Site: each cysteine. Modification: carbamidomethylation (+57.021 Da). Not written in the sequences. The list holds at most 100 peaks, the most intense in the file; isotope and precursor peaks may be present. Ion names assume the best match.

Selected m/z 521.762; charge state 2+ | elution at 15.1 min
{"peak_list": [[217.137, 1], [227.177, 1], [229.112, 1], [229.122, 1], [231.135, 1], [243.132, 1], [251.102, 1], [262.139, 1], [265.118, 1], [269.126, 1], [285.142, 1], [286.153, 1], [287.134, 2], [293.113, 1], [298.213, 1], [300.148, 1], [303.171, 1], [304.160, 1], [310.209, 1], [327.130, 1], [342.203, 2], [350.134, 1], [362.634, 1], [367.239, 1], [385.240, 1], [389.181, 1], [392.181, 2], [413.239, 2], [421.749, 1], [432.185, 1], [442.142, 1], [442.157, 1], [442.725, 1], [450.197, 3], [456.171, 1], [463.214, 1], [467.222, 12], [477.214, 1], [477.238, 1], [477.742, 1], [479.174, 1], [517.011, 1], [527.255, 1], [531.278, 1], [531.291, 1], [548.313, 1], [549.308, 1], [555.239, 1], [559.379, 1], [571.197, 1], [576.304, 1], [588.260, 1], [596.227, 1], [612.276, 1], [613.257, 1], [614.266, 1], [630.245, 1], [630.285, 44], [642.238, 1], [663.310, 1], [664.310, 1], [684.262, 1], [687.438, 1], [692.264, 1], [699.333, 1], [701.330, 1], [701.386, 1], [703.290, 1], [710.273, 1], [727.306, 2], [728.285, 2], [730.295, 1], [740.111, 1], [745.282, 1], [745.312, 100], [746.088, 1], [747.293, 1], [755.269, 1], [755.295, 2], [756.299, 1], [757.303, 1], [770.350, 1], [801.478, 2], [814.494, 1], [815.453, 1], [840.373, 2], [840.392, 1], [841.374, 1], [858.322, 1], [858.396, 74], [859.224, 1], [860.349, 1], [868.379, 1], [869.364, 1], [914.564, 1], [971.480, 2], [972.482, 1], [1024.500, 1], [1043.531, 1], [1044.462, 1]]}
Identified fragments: 745.312 (y5); 858.396 (y6); 630.285 (y4); 467.222 (y3); 450.197 (y3-NH3); 971.480 (y7); 287.134 (y2-NH3); 727.306 (y5-H2O); 342.203 (int LID); 413.239 (b4); 728.285 (y5-NH3); 392.181 (int IDY); 304.160 (y2); 298.213 (b3); 613.257 (y4-NH3); 293.113 (int YE); 840.392 (y6-H2O); 286.153 (y2-H2O); 614.266 (y4-NH3 isotope); 555.239 (int IDYY); 265.118 (int YE-CO); 442.157 (int DYY); 972.482 (y7 isotope); 612.276 (y4-H2O); 576.304 (b5); 227.177 (int LI); 477.238 (y7-H2O^2+)
Best candidate: ALIDYYER, 0.99
Elemental formula: C48H71N11O15
Explained intensity: 88%
Bond coverage: 6 of 7
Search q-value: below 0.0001
Protein match: Transcription termination/antitermination protein NusA (nusA, B2UQQ4)
Neutral mass: 1041.509 Da

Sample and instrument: This one is from Akkermansia muciniphila ATCC BAA-835. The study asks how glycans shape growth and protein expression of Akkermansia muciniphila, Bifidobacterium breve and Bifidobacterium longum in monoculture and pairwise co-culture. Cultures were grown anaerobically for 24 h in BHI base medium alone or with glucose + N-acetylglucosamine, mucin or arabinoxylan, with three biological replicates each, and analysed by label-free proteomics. Experimental condition: strain: ATCC BAA-835; treatment: monoculture; medium: BHI base medium; material: cell pellet; time: 24 h. Cleaved with trypsin. Run on timsTOF Pro.